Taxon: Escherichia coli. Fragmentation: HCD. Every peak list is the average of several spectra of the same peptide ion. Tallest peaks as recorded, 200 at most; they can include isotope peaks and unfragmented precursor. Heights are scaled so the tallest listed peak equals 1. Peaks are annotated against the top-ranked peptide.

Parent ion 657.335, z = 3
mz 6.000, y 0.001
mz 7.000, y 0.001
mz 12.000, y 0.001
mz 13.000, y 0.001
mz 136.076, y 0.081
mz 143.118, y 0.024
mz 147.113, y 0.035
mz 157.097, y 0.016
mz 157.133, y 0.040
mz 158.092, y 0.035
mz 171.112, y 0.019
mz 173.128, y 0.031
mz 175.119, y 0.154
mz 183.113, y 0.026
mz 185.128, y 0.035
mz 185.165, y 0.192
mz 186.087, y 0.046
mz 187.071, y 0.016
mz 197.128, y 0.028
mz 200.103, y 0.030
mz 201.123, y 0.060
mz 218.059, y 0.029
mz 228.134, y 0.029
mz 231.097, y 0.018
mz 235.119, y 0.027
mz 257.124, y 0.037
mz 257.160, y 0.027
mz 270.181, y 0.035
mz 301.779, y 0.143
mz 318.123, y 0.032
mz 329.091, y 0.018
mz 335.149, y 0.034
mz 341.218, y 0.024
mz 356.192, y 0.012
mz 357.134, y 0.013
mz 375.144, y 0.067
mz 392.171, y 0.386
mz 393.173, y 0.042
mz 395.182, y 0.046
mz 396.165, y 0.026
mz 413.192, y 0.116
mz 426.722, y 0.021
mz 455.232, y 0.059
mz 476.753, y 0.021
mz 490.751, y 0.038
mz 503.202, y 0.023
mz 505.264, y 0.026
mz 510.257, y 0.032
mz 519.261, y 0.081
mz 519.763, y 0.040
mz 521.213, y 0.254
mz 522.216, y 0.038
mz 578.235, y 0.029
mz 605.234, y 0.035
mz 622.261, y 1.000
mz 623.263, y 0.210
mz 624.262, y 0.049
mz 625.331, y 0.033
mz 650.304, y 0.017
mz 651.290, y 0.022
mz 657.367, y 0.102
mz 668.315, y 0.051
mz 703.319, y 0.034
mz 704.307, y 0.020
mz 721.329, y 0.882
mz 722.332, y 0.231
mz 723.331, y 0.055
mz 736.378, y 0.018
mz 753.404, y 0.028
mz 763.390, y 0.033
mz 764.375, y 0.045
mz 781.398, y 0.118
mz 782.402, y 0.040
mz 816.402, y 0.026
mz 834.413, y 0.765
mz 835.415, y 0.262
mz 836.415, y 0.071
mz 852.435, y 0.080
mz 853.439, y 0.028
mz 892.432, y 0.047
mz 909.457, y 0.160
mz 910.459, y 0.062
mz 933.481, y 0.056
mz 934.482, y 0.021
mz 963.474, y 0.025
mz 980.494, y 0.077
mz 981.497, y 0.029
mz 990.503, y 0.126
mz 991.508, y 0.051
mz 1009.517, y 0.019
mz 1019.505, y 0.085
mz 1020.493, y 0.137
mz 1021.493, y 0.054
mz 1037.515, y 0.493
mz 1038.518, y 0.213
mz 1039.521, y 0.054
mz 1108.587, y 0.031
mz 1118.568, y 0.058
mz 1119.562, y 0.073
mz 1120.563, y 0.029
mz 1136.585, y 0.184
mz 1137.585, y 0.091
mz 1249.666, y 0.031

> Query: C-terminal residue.
The residue is arginine (R).

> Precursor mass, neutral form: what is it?
1968.983 Da, obtained as 3 × (m/z − 1.00728).

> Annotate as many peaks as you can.
143.118 -> internal GI-CO | 157.097 -> internal GV | 157.133 -> internal IA-CO | 158.092 -> y1-NH3+ | 171.112 -> internal GI | 173.128 -> internal VT-CO | 175.119 -> y1+ | 183.113 -> internal VT-H2O | 185.128 -> internal IA | 186.087 -> internal GAG | 187.071 -> internal EG | 200.103 -> internal AGA | 201.123 -> internal VT | 218.059 -> internal GC[Carbamidomethyl] | 228.134 -> internal AGV | 231.097 -> internal TE | 235.119 -> internal HP | 257.124 -> internal AGAG | 270.181 -> internal GVL | 318.123 -> y2-NH3+ | 335.149 -> y2+ | 341.218 -> internal AGVL | 375.144 -> y3-NH3+ | 392.171 -> y3+ | 393.173 -> y3+ iso1 | 395.182 -> b3-H2O+ | 396.165 -> b3-NH3+ | 413.192 -> b3+ | 426.722 -> b8++ | 455.232 -> b9++ | 490.751 -> b10++ | 503.202 -> y4-H2O+ | 519.261 -> b11++ | 519.763 -> b11++ iso1 | 521.213 -> y4+ | 522.216 -> y4+ iso1 | 605.234 -> y5-NH3+ | 622.261 -> y5+ | 623.263 -> y5+ iso1 | 624.262 -> y5+ iso2 | 625.331 -> b13++ | 650.304 -> b6-H2O+ | 651.290 -> b6-NH3+ | 668.315 -> b6+ | 703.319 -> y6-H2O+ | 704.307 -> y6-NH3+ | 721.329 -> y6+ | 722.332 -> y6+ iso1 | 723.331 -> y6+ iso2 | 753.404 -> a7+ | 763.390 -> b7-H2O+ | 764.375 -> b7-NH3+ | 781.398 -> b7+ | 782.402 -> b7+ iso1 | 816.402 -> y7-H2O+ | 834.413 -> y7+ | 835.415 -> y7+ iso1 | 836.415 -> y7+ iso2 | 852.435 -> b8+ | 853.439 -> b8+ iso1 | 892.432 -> b9-NH3+ | 909.457 -> b9+ | 910.459 -> b9+ iso1 | 933.481 -> y8+ | 934.482 -> y8+ iso1 | 963.474 -> b10-NH3+ | 980.494 -> b10+ | 981.497 -> b10+ iso1 | 990.503 -> y9+ | 991.508 -> y9+ iso1 | 1009.517 -> a11+ | 1019.505 -> b11-H2O+ | 1020.493 -> b11-NH3+ | 1021.493 -> b11-NH3+ iso1 | 1037.515 -> b11+ | 1038.518 -> b11+ iso1 | 1039.521 -> b11+ iso2 | 1108.587 -> a12+ | 1118.568 -> y11+ | 1119.562 -> b12-NH3+ | 1120.563 -> b12-NH3+ iso1 | 1136.585 -> b12+ | 1137.585 -> b12+ iso1 | 1249.666 -> b13+

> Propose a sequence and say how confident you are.
QFHPTGIAGAGVLVTEGC[Carbamidomethyl]R (firm)

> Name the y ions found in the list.
y1, y2, y3, y4, y5, y6, y7, y8, y9 and y11.

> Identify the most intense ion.
At m/z 622.261 the ion is y5+, which denotes the last 5 residues (TEGCR), charge 1+.

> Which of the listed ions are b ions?
b3, b6, b7, b8, b9, b10, b11, b12 and b13.